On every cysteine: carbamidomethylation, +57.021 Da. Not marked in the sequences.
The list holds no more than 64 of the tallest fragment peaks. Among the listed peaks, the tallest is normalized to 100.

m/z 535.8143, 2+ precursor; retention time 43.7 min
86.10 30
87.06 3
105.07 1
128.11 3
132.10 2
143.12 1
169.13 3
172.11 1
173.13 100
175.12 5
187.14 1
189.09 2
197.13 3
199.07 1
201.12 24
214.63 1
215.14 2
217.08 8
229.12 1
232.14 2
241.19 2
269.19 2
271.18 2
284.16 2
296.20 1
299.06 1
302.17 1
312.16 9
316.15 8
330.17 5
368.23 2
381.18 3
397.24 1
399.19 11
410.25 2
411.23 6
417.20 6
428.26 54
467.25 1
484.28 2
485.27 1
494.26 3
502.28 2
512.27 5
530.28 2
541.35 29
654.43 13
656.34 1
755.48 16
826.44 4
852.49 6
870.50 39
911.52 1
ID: SIDTLIPVGR (0.99)
Modifications: none
Chemical formula: C47H83N13O15
Mass error: +0.8 ppm
Share of listed intensity explained: 91%
Cleavages seen: 7 of 9
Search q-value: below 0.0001
Taxon: Caulobacter vibrioides
Neutral mass: 1069.614 Da
Order not shown by the fragments: S1-I2, P7-V8
Annotated peaks:
86.10 30 immonium L/I
87.06 3 n/a
105.07 1 n/a
128.11 3 n/a
132.10 2 n/a
143.12 1 n/a
169.13 3 internal-PV-CO
172.11 1 n/a
173.13 100 a2
175.12 5 y1
187.14 1 internal-TL-CO
189.09 2 internal-DT-CO
197.13 3 internal-PV
199.07 1 internal-DT-H2O
201.12 24 b2
214.63 1 n/a
215.14 2 internal-TL
217.08 8 internal-DT
229.12 1 internal-ID
232.14 2 y2
241.19 2 n/a
269.19 2 n/a
271.18 2 y5++
284.16 2 n/a
296.20 1 n/a
299.06 1 n/a
302.17 1 n/a
312.16 9 internal-IDT-H2O
316.15 8 b3
330.17 5 internal-IDT
368.23 2 n/a
381.18 3 n/a
397.24 1 n/a
399.19 11 b4-H2O
410.25 2 y4-H2O
411.23 6 y4-NH3
417.20 6 b4
428.26 54 y4
467.25 1 n/a
484.28 2 n/a
485.27 1 n/a
494.26 3 n/a
502.28 2 a5
512.27 5 b5-H2O
530.28 2 b5
541.35 29 y5
654.43 13 y6
656.34 1 n/a
755.48 16 y7
826.44 4 n/a
852.49 6 y8-H2O
870.50 39 y8
911.52 1 n/a

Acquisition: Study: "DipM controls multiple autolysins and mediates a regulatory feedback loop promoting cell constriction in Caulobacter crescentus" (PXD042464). Sampled organism(s): Caulobacter vibrioides. Conditions of this sample: strain: NA1000 derivative; material: cells; extract: anti-FLAG co-immunoprecipitation after formaldehyde crosslinking. Digested with trypsin. Measured on Q Exactive Plus (HCD).